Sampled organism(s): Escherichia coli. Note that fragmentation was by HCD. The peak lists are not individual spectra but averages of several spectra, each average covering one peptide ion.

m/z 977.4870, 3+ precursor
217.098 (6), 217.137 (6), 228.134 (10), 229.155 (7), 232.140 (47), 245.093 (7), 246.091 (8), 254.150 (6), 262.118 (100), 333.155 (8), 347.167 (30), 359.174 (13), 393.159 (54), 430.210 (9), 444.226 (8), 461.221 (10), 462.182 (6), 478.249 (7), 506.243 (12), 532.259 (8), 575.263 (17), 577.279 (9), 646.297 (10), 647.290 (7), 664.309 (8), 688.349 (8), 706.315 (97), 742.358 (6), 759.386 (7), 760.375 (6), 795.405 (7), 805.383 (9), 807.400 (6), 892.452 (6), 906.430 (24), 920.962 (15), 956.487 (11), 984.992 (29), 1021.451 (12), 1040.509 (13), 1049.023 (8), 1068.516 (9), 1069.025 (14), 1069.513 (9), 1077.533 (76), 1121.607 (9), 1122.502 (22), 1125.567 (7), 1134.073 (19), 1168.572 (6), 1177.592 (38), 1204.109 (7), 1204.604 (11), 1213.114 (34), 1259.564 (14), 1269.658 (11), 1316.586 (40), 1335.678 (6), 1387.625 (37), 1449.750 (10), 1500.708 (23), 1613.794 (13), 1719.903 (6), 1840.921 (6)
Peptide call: FNMLASIGQGAGGLLLAGHTDTVPFDDGR
Estimated confidence: high, 99%
Modified residues: none
Elemental formula: C128H200N36O41S
Intensity explained: 86%
Bond coverage: 23 of 28
Species: Escherichia coli
Labelled peaks:
228.134 → internal GGL
232.140 → y2
245.093 → b2-NH3
246.091 → internal NM
262.118 → b2
347.167 → y3
359.174 → internal NML
393.159 → b3
430.210 → internal NMLA
478.249 → a4
506.243 → b4
577.279 → b5
646.297 → b6-H2O
647.290 → b6-NH3
664.309 → b6
706.315 → y6
759.386 → b7-H2O
760.375 → b7-NH3
805.383 → y7
807.400 → y15++
892.452 → y17++
906.430 → y8
920.962 → y18++
956.487 → y19++
984.992 → y20++
1021.451 → y9
1040.509 → y21-NH3++
1049.023 → y21++
1069.025 → y22-NH3++
1069.513 → y22-NH3++ M+1
1077.533 → y22++
1122.502 → y10
1125.567 → y23-NH3++
1134.073 → y23++
1177.592 → y24++
1204.109 → y25-H2O++
1204.604 → y25-H2O++ M+1
1213.114 → y25++
1259.564 → y11
1269.658 → y26++
1316.586 → y12
1387.625 → y13
1500.708 → y14
1613.794 → y15
1840.921 → y18